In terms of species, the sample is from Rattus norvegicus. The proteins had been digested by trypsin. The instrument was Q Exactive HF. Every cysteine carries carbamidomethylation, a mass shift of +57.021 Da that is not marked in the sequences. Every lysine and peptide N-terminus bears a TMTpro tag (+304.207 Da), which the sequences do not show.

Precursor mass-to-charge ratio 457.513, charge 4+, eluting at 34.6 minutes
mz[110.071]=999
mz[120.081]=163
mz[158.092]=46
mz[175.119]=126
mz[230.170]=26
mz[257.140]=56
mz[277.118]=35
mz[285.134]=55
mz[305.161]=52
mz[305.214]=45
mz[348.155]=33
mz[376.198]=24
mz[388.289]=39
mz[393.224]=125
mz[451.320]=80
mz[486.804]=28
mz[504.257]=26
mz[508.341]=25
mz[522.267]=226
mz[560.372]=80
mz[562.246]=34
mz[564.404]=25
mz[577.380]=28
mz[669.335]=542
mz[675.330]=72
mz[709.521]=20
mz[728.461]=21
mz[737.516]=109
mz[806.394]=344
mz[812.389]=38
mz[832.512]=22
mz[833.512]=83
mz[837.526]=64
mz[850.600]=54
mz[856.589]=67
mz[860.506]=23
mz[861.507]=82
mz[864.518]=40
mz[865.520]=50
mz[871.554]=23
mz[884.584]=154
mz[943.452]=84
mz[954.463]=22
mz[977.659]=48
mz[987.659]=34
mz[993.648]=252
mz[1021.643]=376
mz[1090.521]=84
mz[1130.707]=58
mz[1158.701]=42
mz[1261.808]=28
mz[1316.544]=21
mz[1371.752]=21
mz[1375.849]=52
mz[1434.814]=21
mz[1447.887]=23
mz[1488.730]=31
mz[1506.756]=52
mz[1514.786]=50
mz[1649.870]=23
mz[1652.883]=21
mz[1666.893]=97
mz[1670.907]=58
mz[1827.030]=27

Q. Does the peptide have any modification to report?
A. Modifications to report: none.

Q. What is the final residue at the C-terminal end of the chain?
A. R, arginine.

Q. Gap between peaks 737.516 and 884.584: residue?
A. Gap of 147.068 observed, consistent with residue mass 147.068 for phenylalanine (F).

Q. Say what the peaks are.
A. immonium H at 110.07, immonium F at 120.08, y1-NH3 at 158.09, y1 at 175.12, internal FH-CO at 257.14, internal FE at 277.12, internal FH at 285.13, y2-NH3 at 305.16, tag ion at 305.21, internal FEA at 348.16, y3-NH3 at 376.20, y3 at 393.22, y4-H2O at 504.26, y4 at 522.27, y5 at 669.34, a1 at 709.52, b1 at 737.52, y6 at 806.39, a2 at 856.59, b2 at 884.58, y7 at 943.45, a3 at 993.65, b3 at 1021.64, y8 at 1090.52, a4 at 1130.71, b4 at 1158.70, b6 at 1434.81, p at 1827.03

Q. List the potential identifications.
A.
1. KFHHFEAFR (99%)

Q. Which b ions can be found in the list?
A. b1, b2, b3, b4 and b6.

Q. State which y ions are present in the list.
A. y1, y3, y4, y5, y6, y7 and y8.